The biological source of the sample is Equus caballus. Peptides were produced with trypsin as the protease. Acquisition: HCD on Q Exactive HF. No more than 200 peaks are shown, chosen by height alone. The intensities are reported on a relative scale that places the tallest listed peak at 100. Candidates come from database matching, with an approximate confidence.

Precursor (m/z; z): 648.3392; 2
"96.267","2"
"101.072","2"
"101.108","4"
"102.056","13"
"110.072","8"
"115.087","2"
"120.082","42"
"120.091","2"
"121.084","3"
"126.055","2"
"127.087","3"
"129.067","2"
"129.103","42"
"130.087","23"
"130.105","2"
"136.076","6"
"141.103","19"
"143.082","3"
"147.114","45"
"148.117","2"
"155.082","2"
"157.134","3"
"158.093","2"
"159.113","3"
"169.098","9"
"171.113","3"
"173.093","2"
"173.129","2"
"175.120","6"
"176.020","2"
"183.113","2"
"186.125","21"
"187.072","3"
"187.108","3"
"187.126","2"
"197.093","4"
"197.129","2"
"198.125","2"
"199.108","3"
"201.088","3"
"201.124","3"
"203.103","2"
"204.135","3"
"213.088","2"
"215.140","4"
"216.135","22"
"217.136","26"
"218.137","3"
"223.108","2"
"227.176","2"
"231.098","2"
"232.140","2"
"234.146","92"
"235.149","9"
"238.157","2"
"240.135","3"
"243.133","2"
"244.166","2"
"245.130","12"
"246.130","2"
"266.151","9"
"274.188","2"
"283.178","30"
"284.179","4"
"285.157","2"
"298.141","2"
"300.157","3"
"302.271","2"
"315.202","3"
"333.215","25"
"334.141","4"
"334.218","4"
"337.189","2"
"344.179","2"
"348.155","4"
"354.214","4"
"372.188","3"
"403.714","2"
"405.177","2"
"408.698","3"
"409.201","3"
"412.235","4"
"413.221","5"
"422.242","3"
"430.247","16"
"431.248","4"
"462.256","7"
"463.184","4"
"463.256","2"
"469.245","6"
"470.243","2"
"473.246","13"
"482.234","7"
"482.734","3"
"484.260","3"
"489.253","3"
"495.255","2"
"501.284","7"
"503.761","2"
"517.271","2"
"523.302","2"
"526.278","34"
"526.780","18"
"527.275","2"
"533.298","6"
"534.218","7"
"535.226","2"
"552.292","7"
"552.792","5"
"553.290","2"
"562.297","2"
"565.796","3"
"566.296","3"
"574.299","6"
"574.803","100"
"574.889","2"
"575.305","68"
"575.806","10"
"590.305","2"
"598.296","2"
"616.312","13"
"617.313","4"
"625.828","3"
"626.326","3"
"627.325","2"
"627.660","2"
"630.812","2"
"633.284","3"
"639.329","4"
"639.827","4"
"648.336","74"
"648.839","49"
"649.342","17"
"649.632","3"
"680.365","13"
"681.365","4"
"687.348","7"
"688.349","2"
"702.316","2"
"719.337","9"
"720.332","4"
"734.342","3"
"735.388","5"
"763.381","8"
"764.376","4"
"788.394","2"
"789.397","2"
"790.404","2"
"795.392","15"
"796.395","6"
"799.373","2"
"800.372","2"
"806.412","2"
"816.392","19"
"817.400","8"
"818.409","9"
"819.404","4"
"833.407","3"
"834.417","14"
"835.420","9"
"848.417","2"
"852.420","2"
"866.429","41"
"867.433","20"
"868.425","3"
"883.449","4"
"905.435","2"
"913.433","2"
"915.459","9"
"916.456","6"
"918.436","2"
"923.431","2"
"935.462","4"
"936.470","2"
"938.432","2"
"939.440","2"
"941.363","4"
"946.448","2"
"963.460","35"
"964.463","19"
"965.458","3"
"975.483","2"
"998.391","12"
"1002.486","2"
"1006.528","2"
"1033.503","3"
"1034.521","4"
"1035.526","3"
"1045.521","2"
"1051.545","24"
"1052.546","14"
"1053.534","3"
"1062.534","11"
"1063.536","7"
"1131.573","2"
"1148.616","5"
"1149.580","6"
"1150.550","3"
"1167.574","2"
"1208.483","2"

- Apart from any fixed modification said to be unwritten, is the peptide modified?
  The answer is yes: carbamidomethylation on K3.

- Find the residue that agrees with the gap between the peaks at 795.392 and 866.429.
  Spacing 71.037 -> alanine (A), residue mass 71.037.

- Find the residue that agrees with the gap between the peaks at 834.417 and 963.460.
  The residue mass of glutamate (E) is 129.043, which matches the gap of 129.043.

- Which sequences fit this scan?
  FPK(+57.02)ADFAEVSK (high)

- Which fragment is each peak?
  574.803 = y10++; 234.146 = y2; 648.336 = precursor++; 575.305 = y10++ 13C; 648.839 = precursor++ 13C; 147.114 = y1; 120.082 = Imm-F; 129.103 = y1-H2O; 866.429 = y8; 963.460 = b8; 526.278 = y9++; 283.178 = int. PK(+57.02); 217.136 = a2; 333.215 = y3; 1051.545 = y9; 130.087 = y1-NH3; 216.135 = y2-H2O; 867.433 = y8 13C; 964.463 = b8 13C; 526.780 = y9++ 13C; 649.342 = precursor++ 13C2; 430.247 = b3; 795.392 = y7; 834.417 = b7; 1052.546 = y9 13C; 102.056 = Imm-E; 680.365 = y6; 616.312 = b5; 245.130 = b2; 1062.534 = b9; 575.806 = y10++ 13C2; 235.149 = y2 13C; 169.098 = int. VS-H2O; 835.420 = b7 13C; 763.381 = b6; 501.284 = b4; 462.256 = y4; 482.234 = b8++; 1063.536 = b9 13C; 687.348 = int. PK(+57.02)ADFA; 796.395 = y7 13C; 469.245 = int. PK(+57.02)AD; 533.298 = y5; 735.388 = a6; 413.221 = b3-NH3; 101.108 = Imm-K; 348.155 = int. FAE; 354.214 = int. PK(+57.02)A; 617.313 = b5 13C; 639.827 = precursor-NH3++; 935.462 = a8; 1034.521 = y9-NH3; 463.184 = int. DFAE; 334.141 = int. ADF; 639.329 = precursor-H2O++; 284.179 = int. PK(+57.02) 13C; 431.248 = b3 13C; 334.218 = y3 13C; 681.365 = y6 13C; 412.235 = b3-H2O; 187.108 = int. VS; 372.188 = int. K(+57.02)AD; 218.137 = a2 13C; 201.088 = int. AE; 121.084 = Imm-F 13C; 315.202 = y3-H2O; 566.296 = y10-NH3++; 159.113 = int. VS-CO; 1035.526 = y9-NH3 13C; 565.796 = y10-H2O++; 300.157 = int. AEV; 482.734 = b8++ 13C; 187.072 = int. AD; 484.260 = b4-NH3; 405.177 = int. ADFA; 173.093 = int. AE-CO; 688.349 = int. PK(+57.02)ADFA 13C; 148.117 = y1 13C; 598.296 = b5-H2O; 517.271 = y9-H2O++; 848.417 = y8-H2O; 936.470 = a8 13C; 463.256 = y4 13C; 130.105 = y1-H2O 13C

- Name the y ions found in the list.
  y1, y2, y3, y4, y5, y6, y7, y8, y9 and y10.